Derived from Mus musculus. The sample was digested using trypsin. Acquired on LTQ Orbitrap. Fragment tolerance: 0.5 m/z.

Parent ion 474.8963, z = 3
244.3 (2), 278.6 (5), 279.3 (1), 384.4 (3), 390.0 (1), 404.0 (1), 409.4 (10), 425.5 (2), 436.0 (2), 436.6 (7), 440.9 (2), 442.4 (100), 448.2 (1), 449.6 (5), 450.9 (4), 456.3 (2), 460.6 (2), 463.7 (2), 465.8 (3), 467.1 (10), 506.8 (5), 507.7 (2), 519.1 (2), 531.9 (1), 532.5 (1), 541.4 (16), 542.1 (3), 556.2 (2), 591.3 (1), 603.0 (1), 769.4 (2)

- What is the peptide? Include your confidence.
  * RRAGDVLEDS(+79.97)PK, confident

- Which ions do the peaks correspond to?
  - 244.3: y2
- 278.6: b5 2+
- 449.6: b8 2+
- 769.4: y7-H3PO4
- 541.4: b10-H3PO4 2+
- 442.4: precursor-H3PO4 3+

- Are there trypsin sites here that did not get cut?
  After R1 and R2; 2 in total.

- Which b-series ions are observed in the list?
  b5 and b8.

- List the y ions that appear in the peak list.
  y2.

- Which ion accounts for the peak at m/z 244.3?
  mz=244.3; ion=y2; description=the last 2 residues (PK), charge 1+